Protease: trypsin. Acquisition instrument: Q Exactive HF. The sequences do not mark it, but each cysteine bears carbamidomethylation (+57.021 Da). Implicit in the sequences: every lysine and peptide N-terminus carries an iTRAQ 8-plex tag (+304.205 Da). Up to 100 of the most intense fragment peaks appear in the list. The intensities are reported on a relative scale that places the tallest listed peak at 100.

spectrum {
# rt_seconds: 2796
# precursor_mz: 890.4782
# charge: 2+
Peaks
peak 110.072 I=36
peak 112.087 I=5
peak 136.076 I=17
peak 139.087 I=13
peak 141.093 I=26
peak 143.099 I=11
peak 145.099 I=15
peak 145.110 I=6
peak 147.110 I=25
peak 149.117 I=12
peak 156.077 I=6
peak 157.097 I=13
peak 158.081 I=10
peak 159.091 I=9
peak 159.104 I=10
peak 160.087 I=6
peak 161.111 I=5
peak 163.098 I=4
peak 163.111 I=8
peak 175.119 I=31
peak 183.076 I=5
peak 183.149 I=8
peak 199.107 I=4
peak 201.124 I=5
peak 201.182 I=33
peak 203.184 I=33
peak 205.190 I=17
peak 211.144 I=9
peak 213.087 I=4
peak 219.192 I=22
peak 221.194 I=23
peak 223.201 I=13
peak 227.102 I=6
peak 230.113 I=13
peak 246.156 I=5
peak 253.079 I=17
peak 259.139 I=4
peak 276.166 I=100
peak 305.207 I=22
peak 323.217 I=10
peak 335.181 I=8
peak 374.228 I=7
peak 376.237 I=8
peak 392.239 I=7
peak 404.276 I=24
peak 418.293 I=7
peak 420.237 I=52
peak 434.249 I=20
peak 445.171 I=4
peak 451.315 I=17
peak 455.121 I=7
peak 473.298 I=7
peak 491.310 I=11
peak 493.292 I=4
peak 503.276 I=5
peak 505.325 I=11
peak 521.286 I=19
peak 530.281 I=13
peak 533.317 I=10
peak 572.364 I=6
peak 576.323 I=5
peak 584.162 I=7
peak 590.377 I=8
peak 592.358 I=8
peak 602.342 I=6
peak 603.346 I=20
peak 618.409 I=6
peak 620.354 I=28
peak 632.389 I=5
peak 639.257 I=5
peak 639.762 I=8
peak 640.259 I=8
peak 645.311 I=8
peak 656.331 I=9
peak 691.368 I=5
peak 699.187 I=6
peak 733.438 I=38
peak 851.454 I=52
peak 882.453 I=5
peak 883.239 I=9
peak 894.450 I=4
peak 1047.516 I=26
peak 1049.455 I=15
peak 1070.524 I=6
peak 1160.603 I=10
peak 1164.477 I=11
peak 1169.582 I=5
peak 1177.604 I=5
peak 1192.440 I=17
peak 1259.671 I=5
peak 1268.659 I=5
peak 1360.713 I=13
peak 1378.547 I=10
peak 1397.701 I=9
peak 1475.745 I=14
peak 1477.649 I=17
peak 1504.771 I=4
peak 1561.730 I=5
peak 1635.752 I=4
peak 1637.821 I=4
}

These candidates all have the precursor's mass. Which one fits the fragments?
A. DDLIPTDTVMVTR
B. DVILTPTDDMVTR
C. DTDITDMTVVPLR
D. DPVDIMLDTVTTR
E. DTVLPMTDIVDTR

Option E. Matched fragment ions of the b and y series: 5 for A, 6 for B, 5 for C, 5 for D and 13 for E.

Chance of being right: 99%
Labelled peaks:
175.12	y1
276.17	y2
603.35	y5
1047.52	y9
1160.60	y10
1259.67	y11
1360.71	y12
420.24	b1
521.29	b2
620.35	b3
733.44	b4
1177.60	b8
1504.77	b11
259.14	y2-NH3
503.28	b2-H2O
602.34	b3-H2O
392.24	a1
493.29	a2
592.36	a3
112.09	immonium R-NH3